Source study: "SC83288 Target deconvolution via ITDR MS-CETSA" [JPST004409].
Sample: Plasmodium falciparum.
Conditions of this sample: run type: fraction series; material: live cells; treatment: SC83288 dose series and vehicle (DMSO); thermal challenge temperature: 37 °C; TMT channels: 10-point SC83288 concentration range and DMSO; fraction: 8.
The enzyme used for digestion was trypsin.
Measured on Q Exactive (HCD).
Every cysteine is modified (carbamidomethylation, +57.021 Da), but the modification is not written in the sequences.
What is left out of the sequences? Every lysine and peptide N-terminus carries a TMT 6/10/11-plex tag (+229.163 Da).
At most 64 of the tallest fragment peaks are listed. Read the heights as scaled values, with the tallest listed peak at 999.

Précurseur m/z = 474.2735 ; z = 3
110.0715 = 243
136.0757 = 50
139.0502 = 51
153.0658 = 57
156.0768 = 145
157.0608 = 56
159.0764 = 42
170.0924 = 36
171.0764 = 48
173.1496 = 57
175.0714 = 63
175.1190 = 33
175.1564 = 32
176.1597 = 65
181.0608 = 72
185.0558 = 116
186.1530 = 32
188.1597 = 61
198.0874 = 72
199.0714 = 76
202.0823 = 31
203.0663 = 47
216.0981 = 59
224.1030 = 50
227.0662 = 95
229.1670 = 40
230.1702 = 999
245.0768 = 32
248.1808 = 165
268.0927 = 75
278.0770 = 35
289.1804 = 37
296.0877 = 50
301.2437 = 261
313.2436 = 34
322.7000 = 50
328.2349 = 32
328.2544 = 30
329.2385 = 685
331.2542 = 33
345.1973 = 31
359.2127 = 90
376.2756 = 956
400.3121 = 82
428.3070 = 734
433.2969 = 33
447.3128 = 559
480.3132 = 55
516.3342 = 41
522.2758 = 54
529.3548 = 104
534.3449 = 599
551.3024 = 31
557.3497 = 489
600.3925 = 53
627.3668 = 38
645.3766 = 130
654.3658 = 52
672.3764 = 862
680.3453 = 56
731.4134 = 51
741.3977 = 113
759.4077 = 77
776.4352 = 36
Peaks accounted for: 159.0764 int. SA | 175.0714 int. DS-CO | 185.0558 int. DS-H2O | 198.0874 int. SQ-H2O | 203.0663 int. DS | 216.0981 int. SQ | 227.0662 int. ED-H2O | 230.1702 whole tag | 245.0768 int. ED | 301.2437 a1 | 322.7000 y4-H2O(2+) | 329.2385 b1 | 376.2756 y1 | 400.3121 a2 | 428.3070 b2 | 447.3128 y2 | 516.3342 y3-H2O | 529.3548 a3 | 534.3449 y3 | 557.3497 b3 | 645.3766 y4-NH3 | 654.3658 b4-H2O | 672.3764 b4 | 731.4134 a5 | 741.3977 b5-H2O | 759.4077 b5
Possible identities:
- VVEDSQSAK [0.99]
Elemental formula: C55[13C]8H107N13[15N]2O21
Mass error: +0.8 ppm
Backbone bonds with an ion: 8 of 8
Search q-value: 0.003
Protein's organism: Plasmodium falciparum
Precursor neutral mass: 1419.799 Da